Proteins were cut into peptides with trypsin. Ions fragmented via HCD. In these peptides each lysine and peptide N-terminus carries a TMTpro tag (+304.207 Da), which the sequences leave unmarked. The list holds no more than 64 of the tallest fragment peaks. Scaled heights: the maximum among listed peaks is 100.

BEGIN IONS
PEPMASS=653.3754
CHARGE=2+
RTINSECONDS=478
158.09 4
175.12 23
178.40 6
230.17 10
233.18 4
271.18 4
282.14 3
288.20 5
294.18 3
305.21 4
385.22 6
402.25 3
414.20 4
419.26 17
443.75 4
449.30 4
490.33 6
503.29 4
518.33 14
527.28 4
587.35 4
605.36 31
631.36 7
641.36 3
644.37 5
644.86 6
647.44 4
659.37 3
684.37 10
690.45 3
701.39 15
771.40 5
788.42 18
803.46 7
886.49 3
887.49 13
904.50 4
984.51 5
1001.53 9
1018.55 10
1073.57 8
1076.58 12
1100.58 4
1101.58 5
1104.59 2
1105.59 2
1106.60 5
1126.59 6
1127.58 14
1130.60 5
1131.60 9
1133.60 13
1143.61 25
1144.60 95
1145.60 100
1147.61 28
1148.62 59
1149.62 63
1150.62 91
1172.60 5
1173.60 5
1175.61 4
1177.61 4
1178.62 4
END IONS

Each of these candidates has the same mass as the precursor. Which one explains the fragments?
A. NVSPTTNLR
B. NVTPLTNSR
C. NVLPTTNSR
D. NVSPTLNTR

Option: A; peptide: NVSPTTNLR. Match counts for b and y ions: 13 for A, 5 for B, 5 for C and 9 for D.

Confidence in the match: 99%
Ion assignments: 175.12 -> y1+ +R; 288.20 -> y2+ +L; 402.25 -> y3+ +N; 503.29 -> y4+ +T; 701.39 -> y6+ +PT; 788.42 -> y7+ +S; 887.49 -> y8+ +V; 419.26 -> b1+ +N; 518.33 -> b2+ +V; 605.36 -> b3+ +S; 803.46 -> b5+ +PT; 904.50 -> b6+ +T; 1018.55 -> b7+ +N; 158.09 -> y1-NH3+; 271.18 -> y2-NH3+; 385.22 -> y3-NH3+; 684.37 -> y6-NH3+; 771.40 -> y7-NH3+; 587.35 -> b3-H2O+; 886.49 -> b6-H2O+; 490.33 -> a2+; 644.37 -> p-H2O++; 644.86 -> p-NH3++; 414.20 -> PTTN internal; 527.28 -> PTTNL internal; 305.21 -> tag ion